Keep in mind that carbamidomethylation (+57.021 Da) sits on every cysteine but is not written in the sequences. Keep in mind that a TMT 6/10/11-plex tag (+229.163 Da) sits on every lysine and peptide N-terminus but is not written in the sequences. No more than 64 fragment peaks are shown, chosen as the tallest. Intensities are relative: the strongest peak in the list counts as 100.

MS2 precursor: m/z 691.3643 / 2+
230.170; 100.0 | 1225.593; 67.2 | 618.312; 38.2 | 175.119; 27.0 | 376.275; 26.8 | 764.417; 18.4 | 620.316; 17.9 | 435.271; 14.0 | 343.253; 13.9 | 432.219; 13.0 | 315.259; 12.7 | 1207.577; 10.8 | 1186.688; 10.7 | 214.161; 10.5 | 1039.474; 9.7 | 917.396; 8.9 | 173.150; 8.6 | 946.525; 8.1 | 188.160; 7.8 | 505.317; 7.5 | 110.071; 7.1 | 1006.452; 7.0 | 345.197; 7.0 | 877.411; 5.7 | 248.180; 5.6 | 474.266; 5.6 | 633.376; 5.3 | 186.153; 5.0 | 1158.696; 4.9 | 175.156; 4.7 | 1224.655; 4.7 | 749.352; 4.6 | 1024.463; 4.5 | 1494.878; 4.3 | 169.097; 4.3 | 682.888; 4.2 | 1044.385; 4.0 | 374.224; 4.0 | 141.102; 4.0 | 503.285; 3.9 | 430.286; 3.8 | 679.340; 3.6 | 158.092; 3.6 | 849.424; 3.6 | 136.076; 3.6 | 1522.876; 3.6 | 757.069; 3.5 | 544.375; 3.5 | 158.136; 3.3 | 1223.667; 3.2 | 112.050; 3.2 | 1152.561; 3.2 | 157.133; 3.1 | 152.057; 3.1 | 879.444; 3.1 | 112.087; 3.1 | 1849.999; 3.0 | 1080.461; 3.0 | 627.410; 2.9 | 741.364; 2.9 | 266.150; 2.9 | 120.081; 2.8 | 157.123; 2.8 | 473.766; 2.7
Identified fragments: [(376.275, "y1 +K"), (505.317, "y2 +E"), (633.376, "y3 +Q"), (764.417, "y4 +M"), (879.444, "y5 +N[+0.9840]"), (1039.474, "y6 +C"), (343.253, "b1 +L"), (503.285, "b2 +C"), (618.312, "b3 +N[+0.9840]"), (749.352, "b4 +M"), (877.411, "b5 +Q"), (1006.452, "b6 +E"), (315.259, "a1"), (230.170, "intact tag")]
Interpretation: LCN[+0.9840]MQEK
Chance of being right: 0.45
Alternative assignments: CLN[+0.9840]MQEK, probability 0.30
Measured neutral mass: 1380.714 Da

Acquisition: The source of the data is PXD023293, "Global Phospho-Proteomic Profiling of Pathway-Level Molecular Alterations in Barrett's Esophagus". Material from Homo sapiens was analysed. Sample conditions: material: esophageal biopsy; multiplexed: Barrett's esophagus, paired adjacent normal and non-Barrett's control biopsies. The protein sample was treated with trypsin for digestion. Analysis was carried out on Q Exactive HF-X. Charge deconvolution was applied to those fragments whose charge was readable.